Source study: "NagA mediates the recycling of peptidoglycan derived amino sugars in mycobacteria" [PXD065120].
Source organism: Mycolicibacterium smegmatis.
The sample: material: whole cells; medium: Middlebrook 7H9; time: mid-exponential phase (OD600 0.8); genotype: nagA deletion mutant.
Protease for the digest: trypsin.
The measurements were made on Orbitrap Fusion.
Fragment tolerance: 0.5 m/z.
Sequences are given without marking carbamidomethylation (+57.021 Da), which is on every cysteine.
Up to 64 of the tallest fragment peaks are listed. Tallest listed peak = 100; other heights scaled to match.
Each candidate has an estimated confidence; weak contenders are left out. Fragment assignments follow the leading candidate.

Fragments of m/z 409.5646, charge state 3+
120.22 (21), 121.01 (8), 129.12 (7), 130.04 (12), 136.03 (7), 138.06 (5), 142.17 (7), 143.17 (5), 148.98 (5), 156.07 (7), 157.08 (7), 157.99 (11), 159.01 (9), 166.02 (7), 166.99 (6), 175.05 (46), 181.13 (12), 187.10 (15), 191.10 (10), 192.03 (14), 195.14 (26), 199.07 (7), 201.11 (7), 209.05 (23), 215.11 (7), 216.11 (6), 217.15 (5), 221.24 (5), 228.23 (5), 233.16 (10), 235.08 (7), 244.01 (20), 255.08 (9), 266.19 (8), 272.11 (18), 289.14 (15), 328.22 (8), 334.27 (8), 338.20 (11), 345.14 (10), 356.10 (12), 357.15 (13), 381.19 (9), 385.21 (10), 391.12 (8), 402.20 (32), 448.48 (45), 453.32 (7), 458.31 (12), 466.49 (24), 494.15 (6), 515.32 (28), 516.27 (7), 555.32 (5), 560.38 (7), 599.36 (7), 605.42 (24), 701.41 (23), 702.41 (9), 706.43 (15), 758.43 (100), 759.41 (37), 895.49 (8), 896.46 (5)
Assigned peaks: 175.05 = y1 +R, 289.14 = y2 +N, 402.20 = y3 +L, 515.32 = y4 +L, 701.41 = y5 +W, 758.43 = y6 +G, 895.49 = y7 +H, 448.48 = y7++, 235.08 = b4++, 357.15 = b6++ +GW, 272.11 = y2-NH3, 385.21 = y3-NH3, 233.16 = a2, 516.27 = y4 13C, 702.41 = y5 13C, 759.41 = y6 13C, 896.46 = y7 13C
Proposed sequence: IFAHGWLLNR
Assignment confidence: 99%
Molecular formula: C59H87N17O12; Theoretical neutral mass: 1225.6720 Da; Error: -0.0 ppm; Share of listed intensity explained: 47%; Backbone bonds with an ion: 7 of 9; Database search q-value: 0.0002; Protein: Methionine--tRNA ligase (metG, I7FSA8); Observed mass: 1225.672 Da; Stretches of unproven order: I1-A3